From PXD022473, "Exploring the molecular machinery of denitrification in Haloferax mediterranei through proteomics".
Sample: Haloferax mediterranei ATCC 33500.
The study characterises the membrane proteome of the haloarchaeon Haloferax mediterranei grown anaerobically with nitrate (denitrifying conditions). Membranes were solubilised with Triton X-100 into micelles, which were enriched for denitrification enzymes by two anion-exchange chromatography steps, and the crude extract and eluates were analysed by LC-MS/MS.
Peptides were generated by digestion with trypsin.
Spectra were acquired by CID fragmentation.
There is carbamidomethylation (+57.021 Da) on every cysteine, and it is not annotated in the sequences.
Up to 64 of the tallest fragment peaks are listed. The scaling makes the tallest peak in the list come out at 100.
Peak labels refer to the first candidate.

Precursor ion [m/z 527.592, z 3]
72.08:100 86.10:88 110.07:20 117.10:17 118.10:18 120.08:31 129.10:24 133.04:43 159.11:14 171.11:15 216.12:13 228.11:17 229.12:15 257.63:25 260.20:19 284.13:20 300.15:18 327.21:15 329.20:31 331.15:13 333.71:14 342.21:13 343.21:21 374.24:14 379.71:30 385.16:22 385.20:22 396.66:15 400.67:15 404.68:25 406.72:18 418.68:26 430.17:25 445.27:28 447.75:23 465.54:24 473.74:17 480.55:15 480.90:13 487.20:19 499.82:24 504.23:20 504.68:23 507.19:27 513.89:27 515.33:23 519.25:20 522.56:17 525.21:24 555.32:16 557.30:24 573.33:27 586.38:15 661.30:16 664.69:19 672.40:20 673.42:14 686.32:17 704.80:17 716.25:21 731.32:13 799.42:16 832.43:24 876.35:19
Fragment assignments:
| m/z | ion |
|---|---|
| 260.20 | y2 +LK |
| 374.24 | y3 +N |
| 445.27 | y4 +A |
| 573.33 | y5 +Q |
| 672.40 | y6 +V |
| 832.43 | y7 +C |
| 129.10 | y1-H2O |
| 430.17 | b5-H2O |
| 731.32 | b8-H2O |
| 72.08 | Imm-V |
| 86.10 | Imm-L/I |
| 120.08 | Imm-F |
Suggested sequence: EFGGGMGLCVQANLK
P(correct): 0.90
Mods: only the fixed ones
Formula: C67H109N19O21S2
Bond coverage: 6 of 14
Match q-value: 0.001
Protein: proline dehydrogenase (yusM, I3R1E5)
Position in protein: 127-141
Species: Haloferax mediterranei
Order taken from the database: E1-L8, L14-K15